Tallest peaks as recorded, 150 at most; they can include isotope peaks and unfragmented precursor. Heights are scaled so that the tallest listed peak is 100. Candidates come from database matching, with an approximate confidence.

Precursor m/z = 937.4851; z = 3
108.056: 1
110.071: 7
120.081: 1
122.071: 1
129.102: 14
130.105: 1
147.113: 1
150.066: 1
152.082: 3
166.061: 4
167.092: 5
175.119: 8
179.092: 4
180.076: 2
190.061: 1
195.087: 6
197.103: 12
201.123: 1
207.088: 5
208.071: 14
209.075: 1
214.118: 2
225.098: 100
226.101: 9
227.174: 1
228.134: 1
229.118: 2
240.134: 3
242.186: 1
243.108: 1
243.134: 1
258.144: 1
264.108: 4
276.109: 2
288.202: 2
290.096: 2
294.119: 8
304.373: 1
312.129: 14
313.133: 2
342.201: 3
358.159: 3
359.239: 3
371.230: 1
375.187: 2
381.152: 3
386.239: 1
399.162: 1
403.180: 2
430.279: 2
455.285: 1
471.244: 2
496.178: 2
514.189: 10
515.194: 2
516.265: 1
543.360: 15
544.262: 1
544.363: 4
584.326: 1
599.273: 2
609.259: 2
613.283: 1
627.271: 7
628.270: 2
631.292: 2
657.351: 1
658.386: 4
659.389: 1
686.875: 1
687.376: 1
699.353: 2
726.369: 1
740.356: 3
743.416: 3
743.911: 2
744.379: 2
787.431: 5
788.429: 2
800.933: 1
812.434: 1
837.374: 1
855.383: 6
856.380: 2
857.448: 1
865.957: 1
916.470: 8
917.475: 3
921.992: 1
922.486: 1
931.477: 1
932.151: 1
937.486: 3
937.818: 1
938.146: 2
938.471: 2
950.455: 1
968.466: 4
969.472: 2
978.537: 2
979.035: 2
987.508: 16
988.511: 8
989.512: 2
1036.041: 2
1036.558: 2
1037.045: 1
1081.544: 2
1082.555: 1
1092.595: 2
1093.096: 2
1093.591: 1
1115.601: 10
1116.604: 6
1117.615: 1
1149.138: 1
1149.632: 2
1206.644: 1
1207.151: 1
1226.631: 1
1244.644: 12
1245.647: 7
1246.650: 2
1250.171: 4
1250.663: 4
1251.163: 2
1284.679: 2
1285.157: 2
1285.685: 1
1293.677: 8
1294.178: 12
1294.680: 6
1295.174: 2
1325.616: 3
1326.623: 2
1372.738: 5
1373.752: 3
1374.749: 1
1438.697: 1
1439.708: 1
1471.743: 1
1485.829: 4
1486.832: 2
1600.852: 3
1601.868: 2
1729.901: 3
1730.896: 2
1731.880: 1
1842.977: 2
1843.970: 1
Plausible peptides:
- SHSSDILDLLEDLKEKAEEDLAALR | 0.99
Modifications: none
Theoretical neutral mass: 2809.4345 Da
Error: -0.4 ppm
Explained intensity: 83%
Backbone bonds with an ion: 23 of 24
Precursor neutral mass: 2809.433 Da
Residues whose order the peaks leave open: S1-H2
Matched peaks: Imm-H (110.071); y1 (175.119); a2 (197.103); int DI-CO (201.123); b2-H2O (207.088); b2 (225.098); b2 13C (226.101); int IL (227.174); int DI (229.118); int KE-H2O (240.134); int LK (242.186); int LE (243.134); int KE (258.144); y2 (288.202); int SSD (290.096); b3-H2O (294.119); b3 (312.129); b3 13C (313.133); int DIL (342.201); int LED (358.159); y3 (359.239); int LKE (371.230); b4-H2O (381.152); int KEK (386.239); b4 (399.162); int SSDI (403.180); y4 (430.279); int ILDL (455.285); int DLLE (471.244); b5-H2O (496.178); b5 (514.189); b5 13C (515.194); y5 (543.360); y5 13C (544.363); a6 (599.273); b6-H2O (609.259); b6 (627.271); b6 13C (628.270); y6 (658.386); y6 13C (659.389); y12++ (686.875); y12++ 13C (687.376); b7 (740.356); y13++ (743.416); y13++ 13C (743.911); y7 (787.431); y7 13C (788.429); y14++ (800.933); b8-H2O (837.374); b8 (855.383); b8 13C (856.380); y8 (916.470); y8 13C (917.475); y16++ (921.992); y16++ 13C (922.486); p-H2O+++ (931.477); p+++ (937.486); p+++ 13C (937.818); p+++ 13C2 (938.146); b9-H2O (950.455); b9 (968.466); b9 13C (969.472); y17++ (978.537); y17++ 13C (979.035); y9 (987.508); y9 13C (988.511); y9 13C2 (989.512); y18++ (1036.041); b10 (1081.544); b10 13C (1082.555); y19++ (1092.595); y19++ 13C (1093.096); y19++ 13C2 (1093.591); y10 (1115.601); y10 13C (1116.604); y10 13C2 (1117.615); y20++ (1149.138); y20++ 13C (1149.632); y21++ (1206.644); y21++ 13C (1207.151); y11-H2O (1226.631); y11 (1244.644); y11 13C (1245.647); y11 13C2 (1246.650); y22++ (1250.171); y22++ 13C (1250.663); y22++ 13C2 (1251.163); y23-H2O++ (1284.679); y23-NH3++ (1285.157); y23++ (1293.677); y23++ 13C (1294.178); y23++ 13C2 (1294.680); y23++ 13C3 (1295.174); b12 (1325.616); b12 13C (1326.623); y12 (1372.738); y12 13C (1373.752); y12 13C2 (1374.749); b13 (1438.697); b13 13C (1439.708); y13 (1485.829); y13 13C (1486.832); y14 (1600.852); y14 13C (1601.868); y15 (1729.901); y15 13C (1730.896); y16 (1842.977); y16 13C (1843.970)

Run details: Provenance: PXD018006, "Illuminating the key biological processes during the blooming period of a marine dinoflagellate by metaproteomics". Biological source: Prorocentrum donghaiense. The protease used was trypsin. Mass spectrometer: Q Exactive HF. Fragmentation method: HCD.